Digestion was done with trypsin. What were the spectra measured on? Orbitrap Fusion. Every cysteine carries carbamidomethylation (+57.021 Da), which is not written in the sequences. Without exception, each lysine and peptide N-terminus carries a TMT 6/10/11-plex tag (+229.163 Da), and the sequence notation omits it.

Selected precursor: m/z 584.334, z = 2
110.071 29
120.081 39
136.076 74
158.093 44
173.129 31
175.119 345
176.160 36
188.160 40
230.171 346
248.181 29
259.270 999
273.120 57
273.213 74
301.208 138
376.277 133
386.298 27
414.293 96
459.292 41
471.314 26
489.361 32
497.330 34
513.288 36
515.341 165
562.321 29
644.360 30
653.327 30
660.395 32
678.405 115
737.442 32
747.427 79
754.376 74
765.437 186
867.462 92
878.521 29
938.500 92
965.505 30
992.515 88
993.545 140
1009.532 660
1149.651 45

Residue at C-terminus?
Arginine [R].

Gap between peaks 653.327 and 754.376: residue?
Here the gap is 101.049, a match for threonine (T) with its residue mass of 101.048.

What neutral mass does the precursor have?
(m/z − 1.00728) × 2 = 1166.653 Da.

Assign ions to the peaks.
175.119 (y1) | 653.327 (y5) | 754.376 (y6) | 867.462 (y7) | 301.208 (b1) | 414.293 (b2) | 515.341 (b3) | 678.405 (b4) | 765.437 (b5) | 878.521 (b6) | 993.545 (b7) | 158.093 (y1-NH3) | 273.120 (y2-NH3) | 497.330 (b3-H2O) | 660.395 (b4-H2O) | 747.427 (b5-H2O) | 273.213 (a1) | 386.298 (a2) | 737.442 (a5) | 136.076 (Y immonium) | 230.171 (intact tag)

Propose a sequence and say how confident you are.
ALTYSLDR [secure]